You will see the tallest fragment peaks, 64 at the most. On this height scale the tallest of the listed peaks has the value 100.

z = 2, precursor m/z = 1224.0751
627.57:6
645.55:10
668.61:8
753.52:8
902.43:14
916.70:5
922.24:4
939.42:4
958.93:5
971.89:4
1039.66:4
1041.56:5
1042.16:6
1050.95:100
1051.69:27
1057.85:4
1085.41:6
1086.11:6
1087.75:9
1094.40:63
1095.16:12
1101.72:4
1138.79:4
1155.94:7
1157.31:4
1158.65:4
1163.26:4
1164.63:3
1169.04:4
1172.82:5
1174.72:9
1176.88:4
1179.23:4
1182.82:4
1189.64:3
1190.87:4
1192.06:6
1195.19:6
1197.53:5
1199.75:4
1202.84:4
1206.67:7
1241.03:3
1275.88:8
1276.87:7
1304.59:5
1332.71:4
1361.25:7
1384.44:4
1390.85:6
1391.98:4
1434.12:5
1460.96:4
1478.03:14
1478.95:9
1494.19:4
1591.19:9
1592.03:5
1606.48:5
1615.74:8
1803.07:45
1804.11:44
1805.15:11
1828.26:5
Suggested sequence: FISPSLPDLSDTSGNYSQEAYR (99%)
Elemental formula: C107H159N27O39 | Calculated mass: 2446.1288 Da | Matched intensity: 61% | Backbone bonds with an ion: 12 of 21 | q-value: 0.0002 | Protein's organism: Selaginella moellendorffii
Peak identities:
627.57:6 (b6-H2O)
645.55:10 (b6)
668.61:8 (unknown)
753.52:8 (y6)
902.43:14 (unknown)
916.70:5 (y7)
922.24:4 (unknown)
939.42:4 (unknown)
958.93:5 (y17^2)
971.89:4 (unknown)
1039.66:4 (b10-H2O)
1041.56:5 (unknown)
1042.16:6 (unknown)
1050.95:100 (y19^2)
1051.69:27 (unknown)
1057.85:4 (b10)
1085.41:6 (unknown)
1086.11:6 (unknown)
1087.75:9 (y9)
1094.40:63 (y20^2)
1095.16:12 (unknown)
1101.72:4 (unknown)
1138.79:4 (unknown)
1155.94:7 (unknown)
1157.31:4 (unknown)
1158.65:4 (unknown)
1163.26:4 (unknown)
1164.63:3 (unknown)
1169.04:4 (unknown)
1172.82:5 (b11)
1174.72:9 (y10)
1176.88:4 (unknown)
1179.23:4 (unknown)
1182.82:4 (unknown)
1189.64:3 (unknown)
1190.87:4 (unknown)
1192.06:6 (unknown)
1195.19:6 (unknown)
1197.53:5 (unknown)
1199.75:4 (unknown)
1202.84:4 (unknown)
1206.67:7 (unknown)
1241.03:3 (unknown)
1275.88:8 (y11)
1276.87:7 (y11 isotope)
1304.59:5 (unknown)
1332.71:4 (unknown)
1361.25:7 (unknown)
1384.44:4 (unknown)
1390.85:6 (y12)
1391.98:4 (y12 isotope)
1434.12:5 (unknown)
1460.96:4 (y13-NH3)
1478.03:14 (y13)
1478.95:9 (y13 isotope)
1494.19:4 (unknown)
1591.19:9 (y14)
1592.03:5 (y14 isotope)
1606.48:5 (unknown)
1615.74:8 (unknown)
1803.07:45 (y16)
1804.11:44 (y16 isotope)
1805.15:11 (unknown)
1828.26:5 (unknown)

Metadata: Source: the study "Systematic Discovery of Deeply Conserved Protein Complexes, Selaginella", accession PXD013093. The sample is from Selaginella moellendorffii. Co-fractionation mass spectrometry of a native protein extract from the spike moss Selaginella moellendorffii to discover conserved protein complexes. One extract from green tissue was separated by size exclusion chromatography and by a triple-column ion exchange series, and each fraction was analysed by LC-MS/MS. Conditions of this sample: run type: fraction series; material: green tissue; extract: native protein extract, size exclusion chromatography; fraction: SEC fraction 12. Digested with trypsin. Measured on Orbitrap Fusion Lumos. The fragment scans are low resolution (about ±0.5 m/z).